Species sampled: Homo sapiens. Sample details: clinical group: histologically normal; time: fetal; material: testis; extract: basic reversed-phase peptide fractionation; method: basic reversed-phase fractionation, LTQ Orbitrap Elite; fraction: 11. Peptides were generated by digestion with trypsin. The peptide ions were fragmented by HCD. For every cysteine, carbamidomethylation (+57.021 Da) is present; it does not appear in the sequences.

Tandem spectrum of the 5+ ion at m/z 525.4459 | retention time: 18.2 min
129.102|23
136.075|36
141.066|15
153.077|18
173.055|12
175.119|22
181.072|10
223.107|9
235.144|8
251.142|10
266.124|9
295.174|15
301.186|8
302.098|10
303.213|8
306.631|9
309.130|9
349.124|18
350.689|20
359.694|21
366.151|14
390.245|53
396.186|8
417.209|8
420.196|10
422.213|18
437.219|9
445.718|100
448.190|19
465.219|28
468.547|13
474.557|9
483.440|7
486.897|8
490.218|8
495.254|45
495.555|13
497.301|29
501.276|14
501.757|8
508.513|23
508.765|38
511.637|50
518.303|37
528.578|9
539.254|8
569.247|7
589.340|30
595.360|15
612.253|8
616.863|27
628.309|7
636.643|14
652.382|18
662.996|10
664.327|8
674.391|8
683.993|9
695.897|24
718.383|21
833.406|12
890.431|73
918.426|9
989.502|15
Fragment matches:
ion	m/z
y1+	175.119
y2+	303.213
y3+	390.245
y4+	518.303
y5+	589.340
y5++	295.174
y6+	718.383
y6++	359.694
y7+	833.406
y7++	417.209
y8+	890.431
y8++	445.718
y9+	989.502
y9++	495.254
b1+	181.072
b2+	309.130
b3+	366.151
b4+	465.219
y4-NH3+	501.276
y4-NH3++	251.142
y6-H2O++	350.689
b3-NH3+	349.124
b4-NH3+	448.190
a1+	153.077
int GD	173.055
int GDE	302.098
imm Y	136.075
Candidate: (carb)-HQGVMVGMGQKDCYVGDEAQSKR
Reliability: 99%
Other candidates: none found
Chemical formula: C106H171N35O37S3; Monoisotopic mass: 2622.1737 Da; Precursor error: +7.4 ppm; Explained intensity: 57%; Backbone bonds with an ion: 13 of 22; Organism: Homo sapiens; Neutral mass: 2622.193 Da